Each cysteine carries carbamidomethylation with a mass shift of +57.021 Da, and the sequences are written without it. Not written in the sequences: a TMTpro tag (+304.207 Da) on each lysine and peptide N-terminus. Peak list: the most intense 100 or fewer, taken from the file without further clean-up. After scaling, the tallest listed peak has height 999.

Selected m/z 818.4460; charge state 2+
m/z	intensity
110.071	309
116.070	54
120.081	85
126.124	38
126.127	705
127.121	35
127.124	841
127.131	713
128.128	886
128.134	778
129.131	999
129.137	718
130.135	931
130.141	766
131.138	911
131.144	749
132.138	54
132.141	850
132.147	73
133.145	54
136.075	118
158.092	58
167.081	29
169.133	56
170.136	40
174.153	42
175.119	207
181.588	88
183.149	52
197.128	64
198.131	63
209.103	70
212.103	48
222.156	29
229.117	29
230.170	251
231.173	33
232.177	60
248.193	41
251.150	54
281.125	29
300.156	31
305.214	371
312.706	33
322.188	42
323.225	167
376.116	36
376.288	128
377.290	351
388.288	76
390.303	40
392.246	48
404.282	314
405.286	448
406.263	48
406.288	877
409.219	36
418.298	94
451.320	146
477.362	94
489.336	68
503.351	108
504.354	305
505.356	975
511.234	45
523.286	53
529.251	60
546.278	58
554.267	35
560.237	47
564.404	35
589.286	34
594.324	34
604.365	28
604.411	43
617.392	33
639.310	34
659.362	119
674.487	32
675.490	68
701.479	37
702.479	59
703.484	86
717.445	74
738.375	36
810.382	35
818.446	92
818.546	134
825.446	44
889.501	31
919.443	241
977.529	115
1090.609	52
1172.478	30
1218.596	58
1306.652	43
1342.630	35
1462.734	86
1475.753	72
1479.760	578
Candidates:
- LALDMEIHAYR [99%]
Modified residues: only the fixed ones
Elemental formula: C67[13C]7H119N17[15N]2O20S
Calculated mass: 1634.8775 Da
Cleavages seen: 7 of 10
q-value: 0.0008
Protein: Prelamin-A/C (Lmna, P48678)
Location: 367-377
Protein's organism: Mus musculus
Order taken from the database: L3-D4, M5-E6, A9-Y10
Matched peaks:
m/z 110.071: immonium H
m/z 126.124: reporter ion
m/z 126.127: reporter ion
m/z 127.121: reporter ion
m/z 127.124: reporter ion
m/z 127.131: reporter ion
m/z 128.128: reporter ion
m/z 128.134: reporter ion
m/z 129.131: reporter ion
m/z 129.137: reporter ion
m/z 130.135: reporter ion
m/z 130.141: reporter ion
m/z 131.138: reporter ion
m/z 131.144: reporter ion
m/z 132.138: reporter ion
m/z 132.141: reporter ion
m/z 132.147: reporter ion
m/z 133.145: reporter ion
m/z 136.075: immonium Y
m/z 158.092: y1-NH3
m/z 175.119: y1
m/z 305.214: whole tag
m/z 390.303: a1
m/z 409.219: y3
m/z 418.298: b1
m/z 489.336: b2
m/z 529.251: y4-NH3
m/z 546.278: y4
m/z 659.362: y5
m/z 717.445: b4
m/z 818.446: prec²⁺
m/z 919.443: y7
m/z 977.529: b6
m/z 1090.609: b7
m/z 1218.596: y10

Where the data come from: The specimen is from Mus musculus. Cleavage enzyme: trypsin. Acquisition instrument: Orbitrap Fusion Lumos.